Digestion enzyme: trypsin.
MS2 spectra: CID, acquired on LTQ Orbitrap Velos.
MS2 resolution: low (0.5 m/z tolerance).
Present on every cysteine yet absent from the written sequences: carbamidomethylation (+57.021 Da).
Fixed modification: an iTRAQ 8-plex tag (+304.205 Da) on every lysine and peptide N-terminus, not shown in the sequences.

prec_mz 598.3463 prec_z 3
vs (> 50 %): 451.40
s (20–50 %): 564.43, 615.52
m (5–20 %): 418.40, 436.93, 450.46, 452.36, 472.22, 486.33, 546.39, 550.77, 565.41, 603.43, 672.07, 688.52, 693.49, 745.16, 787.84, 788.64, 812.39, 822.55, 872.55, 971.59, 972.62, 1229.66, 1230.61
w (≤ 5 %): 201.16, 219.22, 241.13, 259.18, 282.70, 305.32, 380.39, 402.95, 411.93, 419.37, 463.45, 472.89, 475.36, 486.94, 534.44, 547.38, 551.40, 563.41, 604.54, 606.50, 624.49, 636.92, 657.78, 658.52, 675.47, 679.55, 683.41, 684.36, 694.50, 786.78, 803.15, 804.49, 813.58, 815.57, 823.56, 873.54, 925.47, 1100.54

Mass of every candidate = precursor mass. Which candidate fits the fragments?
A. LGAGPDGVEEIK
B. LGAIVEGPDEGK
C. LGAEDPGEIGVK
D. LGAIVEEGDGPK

Candidate A: LGAGPDGVEEIK. Matches (b and y ions) = 17 for A, 7 for B, 8 for C and 6 for D.

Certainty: 0.99
Ion assignments:
| m/z | ion |
|---|---|
| 451.40 | y(1) |
| 615.52 | b(10)(2+) |
| 564.43 | y(2) |
| 822.55 | y(4) |
| 971.59 | b(8) |
| 693.49 | y(3) |
| 418.40 | b(1) |
| 672.07 | b(11)(2+) |
| 872.55 | b(7) |
| 1229.66 | b(10) |
| 452.36 | y(1)+i |
| 546.39 | b(3) |
| 486.33 | b(8)(2+) |
| 550.77 | b(9)(2+) |
| 436.93 | b(7)(2+) |
| 972.62 | b(8)+i |
| 1230.61 | b(10)+i |
| 603.43 | b(4) |
| 688.52 | y(11)(2+) |
| 565.41 | y(2)+i |
| 823.56 | y(4)+i |
| 815.57 | b(6) |
| 873.54 | b(7)+i |
| 624.49 | y(9)(2+) |
| 804.49 | y(4)-H2O |
| 694.50 | y(3)+i |
| 1100.54 | b(9) |
| 411.93 | y(4)(2+) |
| 675.47 | y(3)-H2O |
| 475.36 | b(2) |
| 419.37 | b(1)+i |
| 604.54 | b(4)+i |